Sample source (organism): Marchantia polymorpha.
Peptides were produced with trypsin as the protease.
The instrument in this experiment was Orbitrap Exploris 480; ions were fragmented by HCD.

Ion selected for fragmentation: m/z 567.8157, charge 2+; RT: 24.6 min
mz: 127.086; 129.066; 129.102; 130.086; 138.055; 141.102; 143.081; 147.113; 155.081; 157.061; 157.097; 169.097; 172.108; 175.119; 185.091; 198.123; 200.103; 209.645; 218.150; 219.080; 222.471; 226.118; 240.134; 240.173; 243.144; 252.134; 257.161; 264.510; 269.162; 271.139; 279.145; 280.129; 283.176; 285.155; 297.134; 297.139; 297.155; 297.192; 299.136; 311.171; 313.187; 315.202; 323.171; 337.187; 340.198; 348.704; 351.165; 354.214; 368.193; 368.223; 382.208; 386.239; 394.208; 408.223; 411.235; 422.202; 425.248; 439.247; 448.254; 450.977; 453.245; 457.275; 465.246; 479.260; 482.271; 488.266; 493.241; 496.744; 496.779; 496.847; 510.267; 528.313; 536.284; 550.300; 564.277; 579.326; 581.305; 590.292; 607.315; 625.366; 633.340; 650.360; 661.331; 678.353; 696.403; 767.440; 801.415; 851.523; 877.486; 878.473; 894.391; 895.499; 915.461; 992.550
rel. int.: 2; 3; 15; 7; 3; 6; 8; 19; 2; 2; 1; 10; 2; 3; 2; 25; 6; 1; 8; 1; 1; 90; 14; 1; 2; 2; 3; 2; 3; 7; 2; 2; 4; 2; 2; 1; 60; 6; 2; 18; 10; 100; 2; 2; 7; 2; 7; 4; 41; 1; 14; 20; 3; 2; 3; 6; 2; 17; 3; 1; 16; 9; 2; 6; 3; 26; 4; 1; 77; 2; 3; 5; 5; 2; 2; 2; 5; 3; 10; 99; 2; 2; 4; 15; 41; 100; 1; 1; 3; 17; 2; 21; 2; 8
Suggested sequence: AAPQAAPAAAPAK, confident, 99%
Mods: none
Precursor error: -2.2 ppm
Explained intensity: 87%
Cleavages seen: 11 of 12
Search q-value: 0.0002
Measured neutral mass: 1133.617 Da
Ion assignments:
y1	147.113
y2	218.150
y3	315.202
y4	386.239
y5	457.275
y6	528.313
y7	625.366
y7²⁺	313.187
y8	696.403
y8²⁺	348.704
y9	767.440
y10	895.499
y10²⁺	448.254
y11	992.550
y11²⁺	496.779
b2	143.081
b3	240.134
b4	368.193
b6	510.267
b7	607.315
b8	678.353
y1-H2O	129.102
y1-NH3	130.086
y3-H2O	297.192
y10-NH3	878.473
y11-NH3²⁺	488.266
b4-NH3	351.165
b5-NH3	422.202
b6-NH3	493.241
b7-NH3	590.292
b8-NH3	661.331
a4	340.198
a6	482.271
a7	579.326
a8	650.360
int AP-CO	141.102
int AP	169.097
int QA-CO	172.108
int PQ-CO	198.123
int QA	200.103
int PQ	226.118
int QAA	271.139
int APQ	297.155
int AAPA	311.171
int PAAAP	408.223
int PQAAP	465.246
int PAAAPA	479.260
int PQAAPA	536.284